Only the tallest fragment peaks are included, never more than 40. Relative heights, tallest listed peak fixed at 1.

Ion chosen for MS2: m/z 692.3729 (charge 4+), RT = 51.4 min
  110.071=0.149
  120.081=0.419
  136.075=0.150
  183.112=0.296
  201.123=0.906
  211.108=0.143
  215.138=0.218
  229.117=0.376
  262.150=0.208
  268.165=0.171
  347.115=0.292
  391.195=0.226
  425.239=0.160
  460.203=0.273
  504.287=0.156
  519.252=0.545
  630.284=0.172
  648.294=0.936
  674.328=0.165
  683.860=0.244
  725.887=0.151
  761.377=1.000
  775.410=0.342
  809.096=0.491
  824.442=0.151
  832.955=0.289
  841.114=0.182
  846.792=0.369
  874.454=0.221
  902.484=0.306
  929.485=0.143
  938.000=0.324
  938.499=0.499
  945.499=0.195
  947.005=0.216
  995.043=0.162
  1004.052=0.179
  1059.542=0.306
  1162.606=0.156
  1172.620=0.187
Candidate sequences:
1) EVLTTTDSQKLLHQLNALLEQESR (confidence 0.99)
Mods: none
Chemical formula: C118H200N34O42
Theoretical neutral mass: 2765.4559 Da
Mass error: +2.4 ppm
Bond coverage: 13 of 23
Precursor neutral mass: 2765.462 Da
Termini: one end was not made by the enzyme
Explained peaks: imm. H = 110.071, a2 = 201.123, b2-H2O = 211.108, internal-LT = 215.138, b2 = 229.117, y2 = 262.150, y3 = 391.195, b4-H2O = 425.239, y4 = 519.252, y5-H2O = 630.284, y5 = 648.294, y6 = 761.377, y20^3+ = 775.410, y21^3+ = 809.096, y22^3+ = 846.792, y7 = 874.454, b16-H2O^2+ = 902.484, b17-H2O^2+ = 938.000, b17-NH3^2+ = 938.499, y8 = 945.499, b17^2+ = 947.005, b18-NH3^2+ = 995.043, y17^2+ = 1004.052, y9 = 1059.542, y20^2+ = 1162.606, y10 = 1172.620

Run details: Sample details: run type: standard; material: synthetic tryptic peptide pool. Acquisition: HCD on Orbitrap Fusion ETD. The sample consists of synthetic peptides.